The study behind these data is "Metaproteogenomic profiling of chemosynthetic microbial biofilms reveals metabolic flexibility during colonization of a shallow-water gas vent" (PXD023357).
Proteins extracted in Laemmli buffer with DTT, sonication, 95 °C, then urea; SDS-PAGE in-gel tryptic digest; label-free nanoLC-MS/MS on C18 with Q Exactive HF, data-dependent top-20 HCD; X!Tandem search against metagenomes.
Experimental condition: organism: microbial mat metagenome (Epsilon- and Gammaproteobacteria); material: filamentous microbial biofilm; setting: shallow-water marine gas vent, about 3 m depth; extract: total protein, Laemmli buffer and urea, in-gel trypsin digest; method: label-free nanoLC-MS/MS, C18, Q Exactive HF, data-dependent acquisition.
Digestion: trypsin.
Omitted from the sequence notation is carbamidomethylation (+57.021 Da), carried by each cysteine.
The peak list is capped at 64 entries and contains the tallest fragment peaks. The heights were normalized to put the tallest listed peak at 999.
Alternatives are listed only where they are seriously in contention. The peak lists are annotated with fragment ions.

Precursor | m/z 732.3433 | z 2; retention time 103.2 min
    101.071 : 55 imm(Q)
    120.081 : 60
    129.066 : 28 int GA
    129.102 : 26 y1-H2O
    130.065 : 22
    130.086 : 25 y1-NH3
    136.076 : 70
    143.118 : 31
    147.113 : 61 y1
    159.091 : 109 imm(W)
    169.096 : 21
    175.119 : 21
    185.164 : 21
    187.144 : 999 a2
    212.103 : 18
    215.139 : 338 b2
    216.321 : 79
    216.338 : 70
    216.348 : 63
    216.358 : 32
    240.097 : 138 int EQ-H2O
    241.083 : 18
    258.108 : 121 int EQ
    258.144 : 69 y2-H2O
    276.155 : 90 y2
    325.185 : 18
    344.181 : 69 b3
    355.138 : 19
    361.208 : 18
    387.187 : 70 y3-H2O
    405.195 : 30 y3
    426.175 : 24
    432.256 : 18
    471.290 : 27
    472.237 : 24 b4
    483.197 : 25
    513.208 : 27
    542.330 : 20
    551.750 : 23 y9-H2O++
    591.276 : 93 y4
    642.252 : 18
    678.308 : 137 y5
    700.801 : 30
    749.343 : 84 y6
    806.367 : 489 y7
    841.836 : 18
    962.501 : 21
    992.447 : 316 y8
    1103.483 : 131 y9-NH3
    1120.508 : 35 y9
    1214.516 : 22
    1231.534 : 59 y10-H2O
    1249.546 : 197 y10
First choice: TIEQWGASWEEK
P(correct): 0.99
Chemical formula: C66H94N16O22; Calculated monoisotopic mass: 1462.6729 Da; Explained intensity: 82%; Order not fixed by the main ion series: T1-I2